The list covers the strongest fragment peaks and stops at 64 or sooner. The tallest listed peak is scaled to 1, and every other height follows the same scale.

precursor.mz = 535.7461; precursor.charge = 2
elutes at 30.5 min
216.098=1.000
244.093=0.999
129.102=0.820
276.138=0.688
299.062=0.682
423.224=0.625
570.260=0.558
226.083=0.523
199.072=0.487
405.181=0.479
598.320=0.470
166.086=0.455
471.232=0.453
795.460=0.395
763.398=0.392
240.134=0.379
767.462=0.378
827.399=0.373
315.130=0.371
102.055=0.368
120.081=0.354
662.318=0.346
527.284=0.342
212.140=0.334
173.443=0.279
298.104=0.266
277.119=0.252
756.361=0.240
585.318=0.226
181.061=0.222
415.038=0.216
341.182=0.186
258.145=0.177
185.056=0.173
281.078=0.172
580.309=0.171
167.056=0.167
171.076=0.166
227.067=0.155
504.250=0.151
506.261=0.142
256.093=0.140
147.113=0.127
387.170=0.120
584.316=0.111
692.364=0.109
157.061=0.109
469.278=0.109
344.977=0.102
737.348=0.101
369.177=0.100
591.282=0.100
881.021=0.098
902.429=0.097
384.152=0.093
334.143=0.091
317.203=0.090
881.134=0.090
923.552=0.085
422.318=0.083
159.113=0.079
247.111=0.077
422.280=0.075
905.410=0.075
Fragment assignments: 166.09 = y1, 423.22 = y3, 570.26 = y4, 756.36 = y6, 827.40 = y7, 244.09 = b2, 315.13 = b3, 905.41 = b8, 277.12 = y2-H2O, 506.26 = y4-CH4SO, 692.36 = y6-CH4SO, 763.40 = y7-CH4SO, 226.08 = b2-H2O, 227.07 = b2-NH3, 298.10 = b3-NH3, 384.15 = b4-H2O, 216.10 = a2, 240.13 = int. ASV-H2O, 258.15 = int. ASV, 334.14 = int. SVM[+15.9949], 387.17 = int. M[+15.9949]KE-H2O, 405.18 = int. M[+15.9949]KE, 504.25 = int. VM[+15.9949]KE, 102.06 = E immonium, 120.08 = F immonium
Top candidate: NEASVM[+15.9949]KEF (confidence 99%)
Molecular formula: C45H71N11O17S; Backbone bonds with an ion: 5 of 8; Taxon: Homo sapiens

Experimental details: Source organism: Homo sapiens. Peptides analyzed as is, no protease digest. MS used: Orbitrap Fusion.